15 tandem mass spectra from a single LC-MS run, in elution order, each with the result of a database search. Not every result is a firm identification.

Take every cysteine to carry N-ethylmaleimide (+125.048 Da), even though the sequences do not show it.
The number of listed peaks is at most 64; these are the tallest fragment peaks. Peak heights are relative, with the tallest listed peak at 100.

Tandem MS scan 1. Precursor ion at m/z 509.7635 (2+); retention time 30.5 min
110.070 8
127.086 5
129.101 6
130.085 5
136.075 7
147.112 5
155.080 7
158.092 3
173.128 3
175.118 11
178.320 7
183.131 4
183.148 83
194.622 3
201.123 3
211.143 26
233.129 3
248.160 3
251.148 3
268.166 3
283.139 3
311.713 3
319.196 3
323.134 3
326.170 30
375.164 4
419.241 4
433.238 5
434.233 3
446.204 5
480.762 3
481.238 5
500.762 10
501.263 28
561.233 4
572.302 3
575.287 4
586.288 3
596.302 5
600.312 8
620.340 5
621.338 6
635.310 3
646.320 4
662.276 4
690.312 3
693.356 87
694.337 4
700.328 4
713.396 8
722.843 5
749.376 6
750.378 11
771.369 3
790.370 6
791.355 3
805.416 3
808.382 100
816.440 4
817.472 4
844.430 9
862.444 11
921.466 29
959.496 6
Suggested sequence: PIDPYNATK
Confidence in the match: near certain, 99%
Precursor mass error: -0.7 ppm; Bond coverage: 8 of 8; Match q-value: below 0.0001
Peak labels: 808.382 is y7+, 693.356 is y6+, 183.148 is a2+, 326.170 is b3+, 921.466 is y8+, 211.143 is b2+, 500.762 is precursor-H2O++, 136.075 is Y immonium, 129.101 is y1-H2O+, 790.370 is y7-H2O+, 446.204 is int(PYNA), 433.238 is y4+, 130.085 is y1-NH3+, 596.302 is y5+, 147.112 is y1+, 700.328 is b6+, 375.164 is int(PYN), 771.369 is b7+, 791.355 is y7-NH3+, 248.160 is y2+, 319.196 is y3+, 586.288 is b5+

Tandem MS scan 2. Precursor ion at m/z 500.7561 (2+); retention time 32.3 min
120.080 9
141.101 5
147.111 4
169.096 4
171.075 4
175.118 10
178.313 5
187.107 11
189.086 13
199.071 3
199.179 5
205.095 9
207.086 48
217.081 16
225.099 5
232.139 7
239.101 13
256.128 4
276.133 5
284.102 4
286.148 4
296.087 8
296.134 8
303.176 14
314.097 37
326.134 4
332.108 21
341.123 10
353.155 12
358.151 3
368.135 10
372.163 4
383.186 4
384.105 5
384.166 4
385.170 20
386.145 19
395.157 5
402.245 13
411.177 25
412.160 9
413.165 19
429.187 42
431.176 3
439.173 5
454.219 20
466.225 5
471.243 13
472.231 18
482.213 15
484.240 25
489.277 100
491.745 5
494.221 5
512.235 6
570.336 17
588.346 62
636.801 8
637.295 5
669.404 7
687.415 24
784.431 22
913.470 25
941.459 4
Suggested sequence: SED(-h2o)VVSVAGR
Confidence in the match: very likely, 90%
Precursor mass error: -0.9 ppm; Bond coverage: 9 of 9; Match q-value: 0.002
Peak labels: 489.277 is y5+, 588.346 is y6+, 314.097 is b3+, 484.240 is a5+, 913.470 is y9+, 687.415 is y7+, 784.431 is y8+, 385.170 is a4+, 413.165 is b4+, 570.336 is y6-H2O+, 217.081 is b2+, 303.176 is y3+, 189.086 is a2+, 402.245 is y4+, 187.107 is int(VS), 175.118 is y1+, 296.087 is b3-H2O+, 232.139 is y2+, 669.404 is y7-H2O+, 512.235 is b5+, 491.745 is precursor-H2O++, 494.221 is b5-H2O+, 395.157 is b4-H2O+, 286.148 is y3-NH3+, 326.134 is int(ED(-h2o)V), 169.096 is int(VS-H2O), 199.071 is b2-H2O+

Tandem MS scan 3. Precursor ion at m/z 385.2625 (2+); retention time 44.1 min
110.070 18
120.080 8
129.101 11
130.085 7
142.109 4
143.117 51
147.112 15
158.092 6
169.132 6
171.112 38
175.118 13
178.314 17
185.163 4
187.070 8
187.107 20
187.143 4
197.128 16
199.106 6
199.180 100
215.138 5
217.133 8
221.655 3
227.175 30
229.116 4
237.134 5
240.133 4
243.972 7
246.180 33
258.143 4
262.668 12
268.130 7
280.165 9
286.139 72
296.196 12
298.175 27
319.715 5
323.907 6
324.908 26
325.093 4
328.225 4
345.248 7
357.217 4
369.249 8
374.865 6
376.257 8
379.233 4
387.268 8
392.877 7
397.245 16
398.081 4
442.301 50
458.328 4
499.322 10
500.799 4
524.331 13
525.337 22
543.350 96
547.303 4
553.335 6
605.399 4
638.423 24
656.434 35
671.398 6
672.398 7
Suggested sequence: LLTPVVK
Confidence in the match: very likely, 95%
Could also be: LITPVVK - long shot, 5%
Leucine and isoleucine cannot be told apart here.
Precursor mass error: -0.6 ppm; Bond coverage: 6 of 6; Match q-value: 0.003
Peak labels for the leading candidate: 199.180 is a2+, 543.350 is y5+, 442.301 is y4+, 171.112 is int(TP-CO), 656.434 is y6+, 246.180 is y2+, 227.175 is b2+, 298.175 is int(TPV), 638.423 is y6-H2O+, 525.337 is y5-H2O+, 397.245 is int(TPVV), 197.128 is int(PV), 147.112 is y1+, 296.196 is int(PVV), 129.101 is y1-H2O+, 280.165 is int(TPV-H2O), 376.257 is precursor-H2O++, 130.085 is y1-NH3+, 345.248 is y3+, 169.132 is int(PV-CO), 199.106 is int(TP), 215.138 is int(LT), 319.715 is y6-H2O++, 187.143 is int(LT-CO), 328.225 is b3+, 605.399 is b6-H2O+, 221.655 is y4++

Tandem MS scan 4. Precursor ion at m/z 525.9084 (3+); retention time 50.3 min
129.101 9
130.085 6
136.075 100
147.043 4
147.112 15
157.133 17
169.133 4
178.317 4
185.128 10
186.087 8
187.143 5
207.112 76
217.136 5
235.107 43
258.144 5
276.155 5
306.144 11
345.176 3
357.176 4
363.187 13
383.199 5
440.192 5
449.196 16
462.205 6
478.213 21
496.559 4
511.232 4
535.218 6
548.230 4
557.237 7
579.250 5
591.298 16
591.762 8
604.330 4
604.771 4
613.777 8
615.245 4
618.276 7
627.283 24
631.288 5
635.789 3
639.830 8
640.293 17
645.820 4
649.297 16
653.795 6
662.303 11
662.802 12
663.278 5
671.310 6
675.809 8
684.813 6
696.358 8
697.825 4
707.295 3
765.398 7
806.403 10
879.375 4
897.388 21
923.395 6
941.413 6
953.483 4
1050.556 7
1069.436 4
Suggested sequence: YAALTDPTQLDSEK + an aluminium ion in place of three protons (+23.958 Da) (site open)
Confidence in the match: very likely, 90%
Peak labels: 136.075 is Y immonium, 207.112 is a2+, 235.107 is b2+, 627.283 is y11-NH3++, 478.213 is y4+, 157.133 is int(AL-CO), 591.298 is y5+, 147.112 is y1+, 363.187 is y3+, 662.802 is y12-NH3++, 306.144 is b3+, 662.303 is y12-H2O++, 185.128 is int(AL), 129.101 is y1-H2O+, 671.310 is y12++, 130.085 is y1-NH3+, 258.144 is y2-H2O+, 276.155 is y2+, 579.250 is y10++, 357.176 is int(QLD), 697.825 is y13-H2O++, 345.176 is y3-H2O+, 635.789 is y11++

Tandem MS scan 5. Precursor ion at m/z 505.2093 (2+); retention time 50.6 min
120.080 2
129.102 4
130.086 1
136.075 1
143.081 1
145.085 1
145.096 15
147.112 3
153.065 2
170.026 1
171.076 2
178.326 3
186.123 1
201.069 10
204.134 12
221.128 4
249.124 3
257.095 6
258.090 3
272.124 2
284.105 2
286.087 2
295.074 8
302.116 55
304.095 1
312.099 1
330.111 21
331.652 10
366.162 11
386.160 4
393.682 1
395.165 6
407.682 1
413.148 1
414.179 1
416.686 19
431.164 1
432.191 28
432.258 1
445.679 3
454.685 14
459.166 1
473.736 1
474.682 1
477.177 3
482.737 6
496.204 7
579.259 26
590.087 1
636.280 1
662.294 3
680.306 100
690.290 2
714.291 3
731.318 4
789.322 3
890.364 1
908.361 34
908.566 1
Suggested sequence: TCTFCGK
Confidence in the match: near certain, 99%
Precursor mass error: -0.4 ppm; Bond coverage: 6 of 6; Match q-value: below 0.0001; Source protein: 60S ribosomal protein L37a (FGENESH: predicted gene_2.640, A0A061BBT3); Peptide ends: one end was not made by the enzyme
Peak labels: 680.306 is y5+, 302.116 is a2+, 908.361 is y6+, 432.191 is y3+, 579.259 is y4+, 330.111 is b2+, 454.685 is y6++, 204.134 is y2+, 331.652 is y5-H2O++, 496.204 is precursor-H2O++, 129.102 is y1-H2O+, 221.128 is int(TF-CO), 249.124 is int(TF), 445.679 is y6-H2O++, 258.090 is int(CG-CO), 147.112 is y1+, 662.294 is y5-H2O+, 477.177 is int(CTF), 120.080 is F immonium, 286.087 is int(CG), 312.099 is b2-H2O+, 130.086 is y1-NH3+, 414.179 is y3-H2O+, 186.123 is y2-H2O+, 459.166 is int(CTF-H2O), 413.148 is b3-H2O+

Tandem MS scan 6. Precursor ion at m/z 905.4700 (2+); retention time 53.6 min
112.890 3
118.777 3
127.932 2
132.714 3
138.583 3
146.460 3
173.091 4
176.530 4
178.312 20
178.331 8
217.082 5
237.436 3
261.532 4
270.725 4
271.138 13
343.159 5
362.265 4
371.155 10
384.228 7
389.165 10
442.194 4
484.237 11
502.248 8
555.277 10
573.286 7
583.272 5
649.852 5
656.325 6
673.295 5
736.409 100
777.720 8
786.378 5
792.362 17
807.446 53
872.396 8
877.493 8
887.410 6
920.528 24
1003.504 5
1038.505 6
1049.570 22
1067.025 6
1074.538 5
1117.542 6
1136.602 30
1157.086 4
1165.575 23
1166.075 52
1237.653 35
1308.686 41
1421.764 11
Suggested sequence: TASEIATSELAPTH(ox)PIR
Confidence in the match: toss-up, 50%
Could also be: TASEIATSELAPTHP(ox)IR - long shot, 15%; TASEIATSELAP(ox)THPIR - long shot, 5%
Positional isomers that this scan does not fully resolve.
Peak labels for the leading candidate: 736.409 is y6+, 807.446 is y7+, 1308.686 is y12+, 1237.653 is y11+, 1136.602 is y10+, 920.528 is y8+, 1049.570 is y9+, 1421.764 is y13+, 484.237 is b5-H2O+, 389.165 is b4+, 371.155 is b4-H2O+, 555.277 is b6-H2O+, 872.396 is b9-H2O+, 502.248 is b5+, 573.286 is b6+, 656.325 is b7-H2O+, 1074.538 is b11+, 217.082 is int(SE), 173.091 is b2+

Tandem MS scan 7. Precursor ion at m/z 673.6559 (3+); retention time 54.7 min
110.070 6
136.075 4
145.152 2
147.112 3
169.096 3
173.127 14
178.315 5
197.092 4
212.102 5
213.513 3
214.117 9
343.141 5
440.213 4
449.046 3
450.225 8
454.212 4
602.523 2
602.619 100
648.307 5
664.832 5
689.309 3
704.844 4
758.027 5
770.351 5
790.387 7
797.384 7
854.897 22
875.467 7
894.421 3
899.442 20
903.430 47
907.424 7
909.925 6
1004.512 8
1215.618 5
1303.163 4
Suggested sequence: VNPN(deam)GGAIAMGHPLGCTGAR
Confidence in the match: very likely, 90%
Precursor mass error: -0.2 ppm; Bond coverage: 7 of 19
Peak labels: 602.619 is y18+++, 903.430 is y18++, 854.897 is y17++, 899.442 is y8+, 214.117 is b2+, 450.225 is y8++, 797.384 is y16++, 110.070 is H immonium, 648.307 is y12++, 704.844 is y13++, 197.092 is b2-NH3+, 689.309 is y6+, 894.421 is y18-H2O++

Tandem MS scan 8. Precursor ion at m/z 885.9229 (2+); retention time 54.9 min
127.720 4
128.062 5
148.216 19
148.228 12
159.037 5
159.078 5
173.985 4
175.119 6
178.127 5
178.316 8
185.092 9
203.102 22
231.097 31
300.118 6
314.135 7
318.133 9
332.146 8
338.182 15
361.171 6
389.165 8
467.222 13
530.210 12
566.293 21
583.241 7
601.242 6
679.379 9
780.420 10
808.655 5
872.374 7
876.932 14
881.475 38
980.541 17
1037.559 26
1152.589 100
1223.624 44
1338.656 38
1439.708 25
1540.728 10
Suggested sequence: TETTDAN(deam)GVTTIVEYR
Confidence in the match: near certain, 99%
Precursor mass error: -0.4 ppm; Bond coverage: 14 of 15; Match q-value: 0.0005; Source protein: Eukaryotic translation initiation factor 3 subunit G (TIF35, A0A061ADG0)
Peak labels: 1152.589 is y10+, 1223.624 is y11+, 881.475 is y7+, 1338.656 is y12+, 231.097 is b2+, 1037.559 is y9+, 1439.708 is y13+, 203.102 is a2+, 566.293 is y4+, 980.541 is y8+, 338.182 is y2+, 467.222 is y3+, 530.210 is b5-H2O+, 780.420 is y6+, 1540.728 is y14+, 679.379 is y5+, 389.165 is int(TTDA), 332.146 is b3+, 314.135 is b3-H2O+, 872.374 is b9-H2O+, 601.242 is b6-H2O+, 175.119 is y1+

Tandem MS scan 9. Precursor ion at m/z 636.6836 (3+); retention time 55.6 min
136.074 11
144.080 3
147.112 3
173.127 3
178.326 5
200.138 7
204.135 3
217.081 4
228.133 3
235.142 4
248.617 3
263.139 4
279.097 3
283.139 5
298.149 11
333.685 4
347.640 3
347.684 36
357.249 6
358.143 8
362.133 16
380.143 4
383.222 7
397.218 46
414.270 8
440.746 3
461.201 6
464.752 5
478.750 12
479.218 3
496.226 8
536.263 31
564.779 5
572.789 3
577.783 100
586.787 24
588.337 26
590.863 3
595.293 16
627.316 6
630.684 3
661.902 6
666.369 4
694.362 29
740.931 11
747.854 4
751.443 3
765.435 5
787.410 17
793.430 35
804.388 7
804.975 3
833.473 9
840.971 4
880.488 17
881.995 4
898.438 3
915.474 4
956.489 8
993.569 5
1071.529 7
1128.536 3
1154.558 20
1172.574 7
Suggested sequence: GSPGQSAAAPARPVFGVPLK via the M+1 peak
Confidence in the match: likely, 65%
Peak labels: 588.337 is y18+++, 740.931 is y15++, 833.473 is y17++, 661.902 is y13++, 357.249 is y3+, 881.995 is y18++, 804.975 is y16++, 590.863 is y11++, 147.112 is y1+, 630.684 is precursor-NH3+++

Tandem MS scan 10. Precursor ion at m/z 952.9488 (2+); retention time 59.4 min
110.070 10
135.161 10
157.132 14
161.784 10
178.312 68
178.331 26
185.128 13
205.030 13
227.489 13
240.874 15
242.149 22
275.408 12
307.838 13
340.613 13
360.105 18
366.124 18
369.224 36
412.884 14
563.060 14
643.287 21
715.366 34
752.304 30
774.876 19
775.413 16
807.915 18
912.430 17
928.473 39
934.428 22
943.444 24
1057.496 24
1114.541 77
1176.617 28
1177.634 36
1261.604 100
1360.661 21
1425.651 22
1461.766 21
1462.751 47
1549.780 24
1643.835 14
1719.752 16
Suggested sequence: AIEDDVFGEGGVGTSTPPR via the M+1 peak
Confidence in the match: very likely, 90%
Bond coverage: 7 of 18; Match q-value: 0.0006
Peak labels: 1261.604 is y13+, 1114.541 is y12+, 928.473 is y10+, 369.224 is y3+, 715.366 is y7+, 943.444 is precursor-H2O++, 1360.661 is y14+, 643.287 is b6+, 1719.752 is y17+, 157.132 is a2+, 185.128 is b2+

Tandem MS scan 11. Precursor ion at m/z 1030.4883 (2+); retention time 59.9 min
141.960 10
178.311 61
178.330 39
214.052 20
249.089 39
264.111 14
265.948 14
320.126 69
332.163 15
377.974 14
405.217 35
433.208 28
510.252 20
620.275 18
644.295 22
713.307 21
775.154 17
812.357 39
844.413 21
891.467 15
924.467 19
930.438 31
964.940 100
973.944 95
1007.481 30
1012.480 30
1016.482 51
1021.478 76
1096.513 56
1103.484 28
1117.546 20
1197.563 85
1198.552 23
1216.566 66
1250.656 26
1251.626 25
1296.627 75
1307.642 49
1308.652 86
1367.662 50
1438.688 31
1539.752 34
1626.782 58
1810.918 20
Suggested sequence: TM(ox)AISTAAVTGDEATLAEYK via the M+1 peak
Confidence in the match: very likely, 90%
Bond coverage: 11 of 19; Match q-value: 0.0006
Peak labels: 1197.563 is y11+, 1021.478 is precursor-NH3++, 1296.627 is y12+, 320.126 is b3+, 1626.782 is y16+, 1096.513 is y10+, 1367.662 is y13+, 249.089 is b2+, 405.217 is a4+, 1539.752 is y15+, 1438.688 is y14+, 433.208 is b4+, 844.413 is b9-H2O+, 1810.918 is y18+, 510.252 is y4+, 924.467 is y8+, 332.163 is int(M(ox)AI)

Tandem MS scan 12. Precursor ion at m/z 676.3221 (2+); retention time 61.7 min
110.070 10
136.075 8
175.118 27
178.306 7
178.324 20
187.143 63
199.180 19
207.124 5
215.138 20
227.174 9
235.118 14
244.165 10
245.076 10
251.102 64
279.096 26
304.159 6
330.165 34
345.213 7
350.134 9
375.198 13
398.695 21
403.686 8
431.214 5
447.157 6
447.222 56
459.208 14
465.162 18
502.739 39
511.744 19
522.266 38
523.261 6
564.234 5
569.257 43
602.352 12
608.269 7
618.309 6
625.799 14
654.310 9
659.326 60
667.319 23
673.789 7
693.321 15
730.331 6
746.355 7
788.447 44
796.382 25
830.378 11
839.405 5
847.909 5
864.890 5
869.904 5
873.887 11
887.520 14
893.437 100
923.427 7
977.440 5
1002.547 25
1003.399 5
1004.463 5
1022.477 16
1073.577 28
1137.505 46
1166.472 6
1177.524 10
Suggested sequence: TLDEPHHFAER
Confidence in the match: near certain, 99%
Precursor mass error: -1.5 ppm; Bond coverage: 10 of 10; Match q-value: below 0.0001; Peptide ends: one end was not made by the enzyme
Peak labels: 893.437 is y7+, 187.143 is a2+, 659.326 is y5+, 447.222 is y7++, 1137.505 is y9+, 569.257 is y9++, 502.739 is y8-H2O++, 522.266 is y4+, 330.165 is b3+, 175.118 is y1+, 796.382 is y6+, 667.319 is precursor-H2O++, 398.695 is y6++, 215.138 is b2+, 511.744 is y8++, 1022.477 is y8+, 693.321 is b6+, 459.208 is b4+, 625.799 is y10++, 235.118 is int(PH), 375.198 is y3+, 830.378 is b7+, 245.076 is int(DE), 1177.524 is b10+, 110.070 is H immonium, 304.159 is y2+, 207.124 is int(PH-CO), 431.214 is a4+, 977.440 is b8+, 1004.463 is y8-H2O+

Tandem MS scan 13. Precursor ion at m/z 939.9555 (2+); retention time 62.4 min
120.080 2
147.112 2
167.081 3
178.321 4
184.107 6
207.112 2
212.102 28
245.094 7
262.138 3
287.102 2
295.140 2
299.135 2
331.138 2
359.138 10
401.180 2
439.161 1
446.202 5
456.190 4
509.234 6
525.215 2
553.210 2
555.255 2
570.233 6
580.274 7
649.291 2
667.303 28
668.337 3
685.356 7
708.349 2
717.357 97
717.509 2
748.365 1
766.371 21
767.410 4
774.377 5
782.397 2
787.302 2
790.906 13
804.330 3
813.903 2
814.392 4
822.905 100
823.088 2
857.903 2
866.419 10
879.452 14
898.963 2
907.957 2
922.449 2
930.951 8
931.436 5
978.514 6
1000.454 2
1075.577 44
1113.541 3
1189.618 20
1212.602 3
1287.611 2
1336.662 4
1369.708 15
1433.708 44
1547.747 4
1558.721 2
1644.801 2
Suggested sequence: FSPNPM(ox)NPVIVSAGW(kyn)DK
Confidence in the match: very likely, 85%
Precursor mass error: -0.9 ppm; Bond coverage: 15 of 16; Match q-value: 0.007
Peak labels: 822.905 is y15++, 717.357 is y13++, 1433.708 is y13+, 1075.577 is y10+, 667.303 is y6+, 212.102 is int(PN), 766.371 is y7+, 1189.618 is y11+, 1369.708 is y13-CH4SO+, 879.452 is y8+, 790.906 is y15-CH4SO++, 359.138 is int(NPM(ox)), 866.419 is y16++, 930.951 is precursor-H2O++, 245.094 is int(PM(ox)), 580.274 is y5+, 685.356 is y13-CH4SO++, 509.234 is y4+, 570.233 is int(PNPM(ox)N), 978.514 is y9+, 184.107 is int(PN-CO), 931.436 is precursor-NH3++, 774.377 is y14++, 446.202 is b4+, 1547.747 is y14+, 456.190 is int(PNPM(ox)), 814.392 is y15-NH3++, 1336.662 is y12+, 668.337 is int(PM(ox)NPVI), 262.138 is y2+, 804.330 is b7+, 1212.602 is b11+, 1113.541 is b10+, 555.255 is int(PM(ox)NPV), 147.112 is y1+, 708.349 is y13-H2O++, 813.903 is y15-H2O++, 120.080 is F immonium, 787.302 is b7-NH3+, 1644.801 is y15+, 907.957 is precursor-CH4SO++, 207.112 is a2+, 649.291 is y6-H2O+, 1000.454 is b9+, 299.135 is int(SPN), 857.903 is y16-NH3++, 748.365 is y7-H2O+

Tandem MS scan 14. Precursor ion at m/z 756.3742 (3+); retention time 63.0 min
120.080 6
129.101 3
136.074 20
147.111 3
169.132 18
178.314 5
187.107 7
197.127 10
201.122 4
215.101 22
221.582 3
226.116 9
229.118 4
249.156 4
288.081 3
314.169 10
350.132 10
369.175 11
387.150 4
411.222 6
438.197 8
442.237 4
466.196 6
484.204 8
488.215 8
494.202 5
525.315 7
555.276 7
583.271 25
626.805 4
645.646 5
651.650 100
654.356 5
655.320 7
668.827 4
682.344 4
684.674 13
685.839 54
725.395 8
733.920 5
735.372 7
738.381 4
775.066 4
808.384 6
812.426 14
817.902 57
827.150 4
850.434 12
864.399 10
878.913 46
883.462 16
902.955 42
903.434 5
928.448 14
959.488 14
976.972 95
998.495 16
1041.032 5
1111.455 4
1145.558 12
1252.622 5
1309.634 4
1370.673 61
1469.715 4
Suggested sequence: VDVPVGDDVPQFDASAEHQLK via the M+1 peak
Confidence in the match: near certain, 99%
Bond coverage: 15 of 20; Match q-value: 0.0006
Peak labels: 651.650 is y18+++, 976.972 is y18++, 1370.673 is y12+, 685.839 is y12++, 878.913 is y16++, 583.271 is int(PVGDDV), 215.101 is b2+, 169.132 is int(VP-CO), 883.462 is y8+, 998.495 is y9+, 812.426 is y7+, 928.448 is y17++, 684.674 is y19+++, 1145.558 is y10+, 369.175 is int(PVGD), 314.169 is b3+, 197.127 is int(VP), 484.204 is int(PVGDD), 725.395 is y6+, 488.215 is int(PQFD), 525.315 is y4+, 735.372 is y13++, 187.107 is a2+, 411.222 is b4+, 120.080 is F immonium, 654.356 is y5+, 1469.715 is y13+, 682.344 is b7+, 442.237 is y8++, 387.150 is int(VGDD), 288.081 is int(GDD), 147.111 is y1+, 129.101 is y1-H2O+

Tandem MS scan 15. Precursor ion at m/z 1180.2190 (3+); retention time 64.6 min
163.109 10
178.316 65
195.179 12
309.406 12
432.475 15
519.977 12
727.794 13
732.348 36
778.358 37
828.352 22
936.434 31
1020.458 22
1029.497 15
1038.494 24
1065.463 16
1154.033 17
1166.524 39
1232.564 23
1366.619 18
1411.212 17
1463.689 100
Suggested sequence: TSH(ox)ATGEQPGHIPLGSSSDSLPTVTEGTPEFEEK
Confidence in the match: long shot, 30%
Peak labels: 1463.689 is y13+, 1166.524 is y10+, 778.358 is y6+, 732.348 is y13++, 936.434 is y8+, 1038.494 is b21++, 1232.564 is b12+, 1020.458 is y19++, 828.352 is b8+, 1366.619 is y12+, 1154.033 is y22++, 1065.463 is y9+, 1029.497 is b21-H2O++

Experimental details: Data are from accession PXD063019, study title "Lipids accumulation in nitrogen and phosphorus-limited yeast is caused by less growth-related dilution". The study covers Yarrowia lipolytica and Rhodotorula toruloides. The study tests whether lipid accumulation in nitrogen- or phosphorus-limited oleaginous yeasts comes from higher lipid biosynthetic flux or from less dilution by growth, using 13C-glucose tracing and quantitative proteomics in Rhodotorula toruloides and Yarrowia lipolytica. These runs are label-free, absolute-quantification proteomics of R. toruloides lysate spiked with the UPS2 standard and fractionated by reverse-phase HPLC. The sample: strain: IFO0880; material: cells; method: label-free data-dependent acquisition, Orbitrap Fusion Lumos. Proteolysis was carried out with trypsin. The peptide ions were fragmented by HCD.